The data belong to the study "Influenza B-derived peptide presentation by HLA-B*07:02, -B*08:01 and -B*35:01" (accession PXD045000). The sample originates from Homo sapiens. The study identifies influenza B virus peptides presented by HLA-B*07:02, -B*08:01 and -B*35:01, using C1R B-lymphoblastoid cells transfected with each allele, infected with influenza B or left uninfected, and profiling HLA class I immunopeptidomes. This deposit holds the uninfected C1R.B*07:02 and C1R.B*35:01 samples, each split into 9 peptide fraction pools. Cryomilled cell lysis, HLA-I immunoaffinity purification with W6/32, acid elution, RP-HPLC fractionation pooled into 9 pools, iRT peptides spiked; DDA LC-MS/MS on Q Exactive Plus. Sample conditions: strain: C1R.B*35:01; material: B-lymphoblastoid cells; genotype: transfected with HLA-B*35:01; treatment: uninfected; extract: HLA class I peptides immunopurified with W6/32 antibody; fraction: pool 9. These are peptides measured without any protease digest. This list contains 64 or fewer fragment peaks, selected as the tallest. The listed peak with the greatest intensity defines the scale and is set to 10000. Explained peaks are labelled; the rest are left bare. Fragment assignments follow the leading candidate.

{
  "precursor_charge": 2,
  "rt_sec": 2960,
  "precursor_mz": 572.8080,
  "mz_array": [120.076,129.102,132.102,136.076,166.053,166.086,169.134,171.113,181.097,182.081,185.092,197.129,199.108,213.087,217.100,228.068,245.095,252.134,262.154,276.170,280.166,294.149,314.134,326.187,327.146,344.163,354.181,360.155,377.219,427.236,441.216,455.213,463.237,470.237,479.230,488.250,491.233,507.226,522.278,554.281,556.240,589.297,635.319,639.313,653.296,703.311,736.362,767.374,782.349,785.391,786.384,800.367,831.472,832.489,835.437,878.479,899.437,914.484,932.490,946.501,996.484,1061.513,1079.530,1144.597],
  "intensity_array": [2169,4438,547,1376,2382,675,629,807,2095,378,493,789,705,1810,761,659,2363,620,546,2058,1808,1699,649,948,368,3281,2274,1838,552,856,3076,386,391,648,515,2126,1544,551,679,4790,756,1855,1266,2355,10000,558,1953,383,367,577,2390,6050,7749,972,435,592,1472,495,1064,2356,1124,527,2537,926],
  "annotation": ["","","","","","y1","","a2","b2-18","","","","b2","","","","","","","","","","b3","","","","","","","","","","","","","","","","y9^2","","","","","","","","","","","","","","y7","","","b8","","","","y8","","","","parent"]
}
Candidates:
1. TPDPTRPLTF | 0.99
PTMs: none | Elemental formula: C52H81N13O16 | Precursor error: +7.9 ppm | Bonds covered: 5 of 9 | Measured neutral mass: 1143.601 Da | Order not fixed by the main ion series: P4-L8